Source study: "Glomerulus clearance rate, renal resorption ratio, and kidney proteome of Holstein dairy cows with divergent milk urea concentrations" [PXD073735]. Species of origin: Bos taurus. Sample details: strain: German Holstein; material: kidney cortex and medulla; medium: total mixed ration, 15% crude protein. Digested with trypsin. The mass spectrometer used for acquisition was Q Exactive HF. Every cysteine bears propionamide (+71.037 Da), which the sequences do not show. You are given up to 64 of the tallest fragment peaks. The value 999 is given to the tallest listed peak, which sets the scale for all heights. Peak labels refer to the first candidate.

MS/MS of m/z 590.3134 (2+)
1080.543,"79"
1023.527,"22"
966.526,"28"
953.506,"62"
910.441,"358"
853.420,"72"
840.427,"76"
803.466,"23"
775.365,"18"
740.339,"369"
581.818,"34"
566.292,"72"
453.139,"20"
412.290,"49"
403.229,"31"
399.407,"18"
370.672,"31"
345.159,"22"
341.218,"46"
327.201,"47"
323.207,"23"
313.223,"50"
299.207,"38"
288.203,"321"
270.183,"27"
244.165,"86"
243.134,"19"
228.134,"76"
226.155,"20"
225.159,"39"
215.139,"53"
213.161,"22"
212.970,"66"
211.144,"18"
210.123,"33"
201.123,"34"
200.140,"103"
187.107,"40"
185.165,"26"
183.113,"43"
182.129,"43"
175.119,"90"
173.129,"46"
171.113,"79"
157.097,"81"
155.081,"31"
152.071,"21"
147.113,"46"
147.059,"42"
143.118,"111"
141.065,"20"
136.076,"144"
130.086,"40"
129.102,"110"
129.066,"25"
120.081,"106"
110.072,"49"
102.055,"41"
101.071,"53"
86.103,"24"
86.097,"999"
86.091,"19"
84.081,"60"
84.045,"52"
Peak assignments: 175.12 = y(1) +R; 288.20 = y(2) +I; 403.23 = y(3) +D; 566.29 = y(4) +Y; 740.34 = y(5) +C; 370.67 = y(5)^2; 853.42 = y(6) +I; 910.44 = y(7) +G; 1023.53 = y(8) +L; 1080.54 = y(9) +G; 157.10 = b(2) +VG; 270.18 = b(3) +L; 327.20 = b(4) +G; 129.10 = a(2); 299.21 = a(4); 143.12 = int. GL-CO; 171.11 = int. GL; 228.13 = int. GLG; 341.22 = int. GLGI; 345.16 = int. GIC; 86.10 = Imm-L/I; 136.08 = Imm-Y
Ranking:
1. VGLGICYDIR	firm, 99%
PTMs: only the fixed ones; Theoretical neutral mass: 1178.6118 Da; Share of listed intensity explained: 65%; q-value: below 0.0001; Species: Bos taurus; Residues whose order the peaks leave open: none